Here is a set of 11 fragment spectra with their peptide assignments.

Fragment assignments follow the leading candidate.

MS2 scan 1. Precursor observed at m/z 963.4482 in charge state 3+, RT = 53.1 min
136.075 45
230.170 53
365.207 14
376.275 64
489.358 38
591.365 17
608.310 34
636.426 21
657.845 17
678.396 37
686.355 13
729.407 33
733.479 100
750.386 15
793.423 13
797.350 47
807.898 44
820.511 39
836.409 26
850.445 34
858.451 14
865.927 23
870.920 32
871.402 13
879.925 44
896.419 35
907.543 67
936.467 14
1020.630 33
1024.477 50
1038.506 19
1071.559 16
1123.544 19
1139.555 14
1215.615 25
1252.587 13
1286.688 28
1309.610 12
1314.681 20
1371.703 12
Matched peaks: Imm-Y = 136.08, intact tag = 230.17, y1 = 376.28, y3 = 591.37, y4 = 678.40, y5 = 793.42, b4 = 797.35, y6 = 850.45, b5 = 896.42, b6 = 1024.48, y8 = 1038.51, b7 = 1123.54, y9 = 1139.56, b8 = 1252.59, b9 = 1309.61
Match: (+229.16)-FMC(+57.02)EVQVEGYNYTGMGN(+0.98)STNK(+229.16)
Probability correct: 0.99
Other contenders: none in contention
Monoisotopic mass: 2887.3232 Da
Matched intensity: 39%
Bonds covered: 13 of 20
Protein: ATP-dependent RNA helicase A (DHX9, Q08211)
Precursor neutral mass: 2887.323 Da

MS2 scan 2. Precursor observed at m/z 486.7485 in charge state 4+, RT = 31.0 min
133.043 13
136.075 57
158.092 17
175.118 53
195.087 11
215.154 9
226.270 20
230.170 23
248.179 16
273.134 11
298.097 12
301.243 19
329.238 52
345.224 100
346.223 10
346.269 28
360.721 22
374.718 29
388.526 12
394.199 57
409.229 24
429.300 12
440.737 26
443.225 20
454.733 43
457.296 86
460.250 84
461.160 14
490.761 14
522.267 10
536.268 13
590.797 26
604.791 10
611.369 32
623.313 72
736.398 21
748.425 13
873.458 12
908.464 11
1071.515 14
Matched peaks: Imm-C(cam) = 133.04, Imm-Y = 136.08, y1-NH3 = 158.09, y1 = 175.12, int(GH) = 195.09, intact tag = 230.17, int(HC(+57.02)) = 298.10, a1 = 301.24, b1 = 329.24, y3 = 345.22, b5 2+ = 374.72, a2 = 429.30, y4-NH3 = 443.23, b6 2+ = 454.73, b2 = 457.30, y4 = 460.25, int(HC(+57.02)Y) = 461.16, b7 2+ = 536.27, b8 2+ = 604.79, b4 = 611.37, y5 = 623.31, y6 = 736.40, b5 = 748.43, y7 = 873.46, b6 = 908.46, b7 = 1071.52
Match: (+229.16)-VQPGHC(+57.02)YHLYN(+0.98)GLR
Probability correct: 0.99
Other contenders: none in contention
Monoisotopic mass: 1942.9675 Da
Matched intensity: 75%
Bonds covered: 11 of 13
Protein: ATP-dependent DNA/RNA helicase DHX36 (DHX36, Q9H2U1)
Precursor neutral mass: 1942.965 Da

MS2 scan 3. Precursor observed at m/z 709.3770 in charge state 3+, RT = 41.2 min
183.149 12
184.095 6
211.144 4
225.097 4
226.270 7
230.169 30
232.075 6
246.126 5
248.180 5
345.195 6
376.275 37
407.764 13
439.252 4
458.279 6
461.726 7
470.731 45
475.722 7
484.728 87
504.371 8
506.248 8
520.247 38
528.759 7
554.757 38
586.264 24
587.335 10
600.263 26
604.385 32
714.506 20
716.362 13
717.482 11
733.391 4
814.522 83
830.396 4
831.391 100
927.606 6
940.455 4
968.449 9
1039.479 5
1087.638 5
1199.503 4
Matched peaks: int(IP-CO) = 183.15, int(IP) = 211.14, intact tag = 230.17, int(AC(+57.02)) = 232.08, b1 = 345.20, y1 = 376.28, y4 2+ = 407.76, int(PIK(+100.02)) = 439.25, b2 = 458.28, b6-H2O 2+ = 475.72, b6 2+ = 484.73, b7 2+ = 520.25, b8 2+ = 600.26, y2 = 604.39, b4 = 716.36, y4 = 814.52, b5 = 831.39, y5 = 927.61, a6 = 940.46, b6 = 968.45, b7 = 1039.48, y6 = 1087.64
Match: (+229.16)-DLEEDHAC(+57.02)IPIK(+100.02)K(+229.16)
Probability correct: 0.90
Other contenders: none in contention
Monoisotopic mass: 2125.1131 Da
Matched intensity: 71%
Bonds covered: 10 of 12
Protein: Elongation factor 2 (EEF2, P13639)
Precursor neutral mass: 2125.109 Da

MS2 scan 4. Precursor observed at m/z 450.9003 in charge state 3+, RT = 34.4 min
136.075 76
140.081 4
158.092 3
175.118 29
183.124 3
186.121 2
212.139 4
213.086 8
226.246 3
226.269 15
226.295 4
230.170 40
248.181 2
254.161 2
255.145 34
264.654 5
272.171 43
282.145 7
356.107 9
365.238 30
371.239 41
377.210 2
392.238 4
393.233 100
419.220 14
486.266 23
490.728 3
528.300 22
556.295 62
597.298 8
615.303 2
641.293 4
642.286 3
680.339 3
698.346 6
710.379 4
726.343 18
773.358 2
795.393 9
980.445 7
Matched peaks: Imm-Y = 136.08, y1-NH3 = 158.09, y1 = 175.12, y3 2+ = 186.12, int(T(-18.01)E) = 213.09, intact tag = 230.17, y2-H2O = 254.16, y2-NH3 = 255.15, y2 = 272.17, a1 = 365.24, y3 = 371.24, b1 = 393.23, y4 = 486.27, a2 = 528.30, b2 = 556.30, y5-H2O = 597.30, y5 = 615.30, y6-H2O = 680.34, y6 = 698.35, y7 = 795.39, b6 = 980.45
Match: (+229.16)-YYPT(-18.01)EDVPR
Probability correct: 0.85
Other contenders: none in contention
Monoisotopic mass: 1349.6819 Da
Matched intensity: 83%
Bonds covered: 8 of 8
Protein: Large ribosomal subunit protein eL6 (RPL6, Q02878)
Precursor neutral mass: 1349.679 Da

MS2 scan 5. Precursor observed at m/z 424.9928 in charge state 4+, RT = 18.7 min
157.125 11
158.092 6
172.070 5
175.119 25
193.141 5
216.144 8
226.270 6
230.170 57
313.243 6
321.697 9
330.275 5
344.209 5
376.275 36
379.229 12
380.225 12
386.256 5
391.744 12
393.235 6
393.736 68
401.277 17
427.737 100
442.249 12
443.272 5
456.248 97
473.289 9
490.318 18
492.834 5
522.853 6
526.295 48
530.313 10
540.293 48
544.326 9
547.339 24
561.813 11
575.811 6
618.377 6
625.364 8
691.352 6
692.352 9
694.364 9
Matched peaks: int(GN) = 172.07, intact tag = 230.17, b5 2+ = 321.70, b2 = 344.21, y1 = 376.28, y6 2+ = 393.74, b7 2+ = 427.74, b8 2+ = 456.25, y2-NH3 = 473.29, y2 = 490.32, y3-NH3 = 530.31, b10 2+ = 540.29, y3 = 547.34, b11 2+ = 575.81, y4 = 618.38, b5-NH3 = 625.36
Match: (+229.16)-GGAARPN(+0.98)GPAAGNK(+229.16)
Probability correct: 0.95
Other contenders: none in contention
Monoisotopic mass: 1695.9422 Da
Matched intensity: 66%
Bonds covered: 8 of 13
Protein: Ras-related protein Rab-5C (RAB5C, P51148)
Precursor neutral mass: 1695.942 Da

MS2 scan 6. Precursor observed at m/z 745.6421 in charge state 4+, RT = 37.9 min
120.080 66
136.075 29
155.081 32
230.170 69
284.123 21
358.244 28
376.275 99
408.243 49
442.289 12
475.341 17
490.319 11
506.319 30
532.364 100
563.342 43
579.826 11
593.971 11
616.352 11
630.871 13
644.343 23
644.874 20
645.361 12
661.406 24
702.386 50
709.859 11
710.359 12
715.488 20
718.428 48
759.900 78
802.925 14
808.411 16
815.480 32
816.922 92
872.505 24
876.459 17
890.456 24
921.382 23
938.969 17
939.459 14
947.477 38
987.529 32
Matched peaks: Imm-F = 120.08, Imm-Y = 136.08, int(GP) = 155.08, intact tag = 230.17, int(PGE) = 284.12, b2 2+ = 358.24, y1 = 376.28, y6 2+ = 408.24, b4 2+ = 442.29, y2 = 475.34, b5 2+ = 506.32, y3 = 532.36, b6 2+ = 563.34, b7 2+ = 644.87, y4 = 661.41, b8 2+ = 702.39, b2 = 715.49, y5 = 718.43, b9 2+ = 759.90, b10-NH3 2+ = 808.41, y6 = 815.48, b10 2+ = 816.92, y7 = 872.51, b11 2+ = 890.46, b12-NH3 2+ = 938.97, b12 2+ = 947.48, y8 = 987.53
Match: (+229.16)-QK(+229.16)PAQNYDDNFNVN(+0.98)GPGEGVK(+229.16)
Probability correct: 0.90
Other contenders: none in contention
Monoisotopic mass: 2978.5342 Da
Matched intensity: 86%
Bonds covered: 18 of 20
Protein: DnaJ homolog subfamily C member 21 (DNAJC21, Q5F1R6)
Precursor neutral mass: 2978.539 Da

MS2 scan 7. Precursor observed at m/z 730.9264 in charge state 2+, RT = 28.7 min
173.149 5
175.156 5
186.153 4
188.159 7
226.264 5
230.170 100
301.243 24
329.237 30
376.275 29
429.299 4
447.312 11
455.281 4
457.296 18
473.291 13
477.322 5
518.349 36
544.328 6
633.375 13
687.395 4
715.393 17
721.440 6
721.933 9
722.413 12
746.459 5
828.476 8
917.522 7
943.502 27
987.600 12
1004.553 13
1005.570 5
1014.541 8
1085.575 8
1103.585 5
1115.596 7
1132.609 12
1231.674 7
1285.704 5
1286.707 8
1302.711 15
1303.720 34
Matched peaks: intact tag = 230.17, a1 = 301.24, b1 = 329.24, y1 = 376.28, a2 = 429.30, y2 = 447.31, b2 = 457.30, y3 = 518.35, b3 = 544.33, y4 = 633.38, a5 = 687.40, b5 = 715.39, prec-NH3 2+ = 722.41, y5 = 746.46, b6 = 828.48, y7 = 917.52, b7 = 943.50, y8 = 1004.55, b8 = 1014.54, b9 = 1085.58, y9-NH3 = 1115.60, y9 = 1132.61
Match: (+229.16)-VQSGNIN(+0.98)AAK(+229.16)
Probability correct: 0.99
Other contenders: none in contention
Monoisotopic mass: 1459.8400 Da
Matched intensity: 72%
Bonds covered: 8 of 9
Protein: T-complex protein 1 subunit gamma (CCT3, P49368)
Precursor neutral mass: 1459.838 Da

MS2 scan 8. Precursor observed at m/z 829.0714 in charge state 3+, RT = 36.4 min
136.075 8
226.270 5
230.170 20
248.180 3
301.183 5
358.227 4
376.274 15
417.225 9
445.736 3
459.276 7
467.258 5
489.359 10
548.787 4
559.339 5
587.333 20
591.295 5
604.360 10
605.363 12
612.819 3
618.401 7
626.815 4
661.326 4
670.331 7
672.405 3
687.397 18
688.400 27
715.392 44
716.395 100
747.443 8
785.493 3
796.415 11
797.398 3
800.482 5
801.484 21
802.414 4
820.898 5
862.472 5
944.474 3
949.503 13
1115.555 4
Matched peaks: Imm-Y = 136.08, intact tag = 230.17, b3 2+ = 301.18, y1 = 376.27, b5-H3PO4 2+ = 417.23, b6-H3PO4 2+ = 445.74, y2 = 489.36, b9-H3PO4 2+ = 591.30, y3 = 618.40, b10-H3PO4 2+ = 626.82, b11-H3PO4 2+ = 670.33, y4 = 747.44, prec-H3PO4 3+ = 796.42, b14-H3PO4 2+ = 820.90, y5 = 862.47, y6 = 949.50
Match: (+229.16)-SQRYS(+79.97)GAYGASVSDEELK(+229.16)
Probability correct: 0.90
Other contenders: (+229.16)-S(+79.97)QRYSGAYGASVSDEELK(+229.16), 0.05
Monoisotopic mass: 2484.1939 Da
Matched intensity: 30%
Bonds covered: 7 of 17
Protein: MICOS complex subunit MIC19 (CHCHD3, Q9NX63)
Precursor neutral mass: 2484.192 Da

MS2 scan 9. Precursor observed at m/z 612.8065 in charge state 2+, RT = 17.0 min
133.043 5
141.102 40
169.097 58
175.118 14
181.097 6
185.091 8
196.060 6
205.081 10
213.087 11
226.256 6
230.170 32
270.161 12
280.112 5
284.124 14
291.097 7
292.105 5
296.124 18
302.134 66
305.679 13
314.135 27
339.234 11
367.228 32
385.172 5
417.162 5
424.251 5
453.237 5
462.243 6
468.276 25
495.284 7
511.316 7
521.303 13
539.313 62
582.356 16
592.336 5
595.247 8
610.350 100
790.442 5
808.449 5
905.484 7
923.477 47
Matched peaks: int(AP-CO) = 141.10, int(AP) = 169.10, int(DP-CO) = 185.09, y2 = 205.08, int(DP) = 213.09, intact tag = 230.17, y3-H2O = 284.12, int(PTD-H2O) = 296.12, y3 = 302.13, int(PTD) = 314.14, a1 = 339.23, b1 = 367.23, int(APTD) = 385.17, y4 = 417.16, b7-H2O 2+ = 453.24, b7 2+ = 462.24, b2 = 468.28, a3 = 511.32, b3-H2O = 521.30, b3 = 539.31, a4 = 582.36, b4-H2O = 592.34, b4 = 610.35, b6-H2O = 790.44, b6 = 808.45, b7 = 923.48
Match: (+229.16)-HTAAPTDPAD
Probability correct: 0.99
Other contenders: none in contention
Monoisotopic mass: 1223.5985 Da
Matched intensity: 86%
Bonds covered: 7 of 9
Protein: Proteolipid protein 2 (PLP2, Q04941)
Precursor neutral mass: 1223.598 Da

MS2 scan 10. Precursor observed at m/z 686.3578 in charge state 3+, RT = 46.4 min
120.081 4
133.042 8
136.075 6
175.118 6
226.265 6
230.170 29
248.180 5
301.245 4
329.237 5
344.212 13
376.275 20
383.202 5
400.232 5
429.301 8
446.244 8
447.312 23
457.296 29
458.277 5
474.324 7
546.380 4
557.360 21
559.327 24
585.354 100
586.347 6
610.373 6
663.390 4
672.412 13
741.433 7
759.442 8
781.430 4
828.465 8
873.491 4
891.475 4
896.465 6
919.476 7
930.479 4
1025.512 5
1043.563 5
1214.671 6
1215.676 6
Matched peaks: Imm-C(cam) = 133.04, Imm-Y = 136.08, intact tag = 230.17, y1 = 376.28, y2-H2O = 429.30, b2 = 446.24, y2 = 447.31, b3 = 559.33, y3 = 610.37, b4 = 672.41, b5-H2O = 741.43, b5 = 759.44, a6 = 891.48, y6 = 896.47, b6 = 919.48, y7 = 1025.51
Match: (+229.16)-SELISC(+57.02)IEN(+0.98)GNYAK(+229.16)
Probability correct: 0.90
Other contenders: none in contention
Monoisotopic mass: 2056.0553 Da
Matched intensity: 41%
Bonds covered: 10 of 13
Protein: Bromodomain-containing protein 1 (BRD1, O95696)
Precursor neutral mass: 2056.052 Da

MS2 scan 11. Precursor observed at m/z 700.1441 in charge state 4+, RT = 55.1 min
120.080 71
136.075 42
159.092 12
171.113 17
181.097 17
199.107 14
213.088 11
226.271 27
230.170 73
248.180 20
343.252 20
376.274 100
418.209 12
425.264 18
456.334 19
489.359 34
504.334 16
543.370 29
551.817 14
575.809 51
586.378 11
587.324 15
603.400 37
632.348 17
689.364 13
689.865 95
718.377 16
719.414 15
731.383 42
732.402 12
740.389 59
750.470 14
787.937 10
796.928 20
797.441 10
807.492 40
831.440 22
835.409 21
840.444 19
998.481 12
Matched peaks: Imm-F = 120.08, int(LG) = 171.11, int(PT-H2O) = 181.10, int(PT) = 199.11, intact tag = 230.17, y1 = 376.27, b3 2+ = 425.26, y2 = 489.36, b6 2+ = 575.81, y3-NH3 = 586.38, y3 = 603.40, b7 2+ = 632.35, b8 2+ = 689.87, b9-H2O 2+ = 731.38, b9 2+ = 740.39, y4 = 750.47, b10 2+ = 796.93, y5 = 807.49, b11-H2O 2+ = 831.44, b11 2+ = 840.44
Match: (+229.16)-K(+229.16)FN(+0.98)GEDIDTISPTLGFNIK(+229.16)
Probability correct: 0.95
Other contenders: none in contention
Monoisotopic mass: 2796.5518 Da
Matched intensity: 69%
Bonds covered: 12 of 18
Protein: ADP-ribosylation factor-like protein 2 (ARL2, P36404)
Precursor neutral mass: 2796.547 Da

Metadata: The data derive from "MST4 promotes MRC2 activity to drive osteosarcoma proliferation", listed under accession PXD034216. The sample comes from Homo sapiens. The study examines how the kinase MST4 drives osteosarcoma cell proliferation. SaOS-2 osteosarcoma cells overexpressing MST4 were compared with empty-vector control cells (three dish replicates each) by TMT-labelled quantitative proteomics, with follow-up PRM validation and siRNA knockdown of candidate proteins. Sample conditions: strain: SaOS-2; material: osteosarcoma cells; tmt mix: MST4 overexpression and empty vector control, three replicates each. The proteins underwent trypsin digestion. MS/MS on Orbitrap Fusion, fragmentation by HCD.